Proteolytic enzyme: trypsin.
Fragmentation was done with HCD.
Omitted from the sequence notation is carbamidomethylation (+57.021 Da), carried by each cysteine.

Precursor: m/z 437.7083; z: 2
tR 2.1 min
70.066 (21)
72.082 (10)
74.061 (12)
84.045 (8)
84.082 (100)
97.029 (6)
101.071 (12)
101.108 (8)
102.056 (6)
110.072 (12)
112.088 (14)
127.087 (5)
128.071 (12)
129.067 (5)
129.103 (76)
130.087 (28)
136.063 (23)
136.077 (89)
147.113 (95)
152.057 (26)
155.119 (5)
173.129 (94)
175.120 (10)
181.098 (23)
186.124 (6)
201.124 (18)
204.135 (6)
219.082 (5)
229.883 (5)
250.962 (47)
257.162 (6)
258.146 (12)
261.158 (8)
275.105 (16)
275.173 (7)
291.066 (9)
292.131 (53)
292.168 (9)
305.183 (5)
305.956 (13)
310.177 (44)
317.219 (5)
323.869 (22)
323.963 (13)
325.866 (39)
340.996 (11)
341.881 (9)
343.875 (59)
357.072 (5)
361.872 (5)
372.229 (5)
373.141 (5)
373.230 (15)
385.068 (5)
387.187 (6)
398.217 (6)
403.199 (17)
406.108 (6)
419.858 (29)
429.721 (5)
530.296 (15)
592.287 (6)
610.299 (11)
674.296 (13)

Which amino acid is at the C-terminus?
K, that is, lysine.

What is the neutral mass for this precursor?
873.402 Da, obtained as 2 × (m/z − 1.00728).

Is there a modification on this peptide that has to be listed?
Yes, namely oxidation on M4.

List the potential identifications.
TVEM[+15.9949]HNK
Estimated confidence: high, 98%

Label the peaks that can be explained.
72.082	imm. V
74.061	a1
84.045	imm. E-H2O
84.082	imm. K-NH3
101.108	imm. K
102.056	imm. E
110.072	imm. H
129.103	y1-H2O
130.087	y1-NH3
147.113	y1
173.129	a2
201.124	b2
261.158	y2
387.187	y6 2+
398.217	y3
610.299	y5-CH4SO
674.296	y5

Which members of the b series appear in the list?
b2.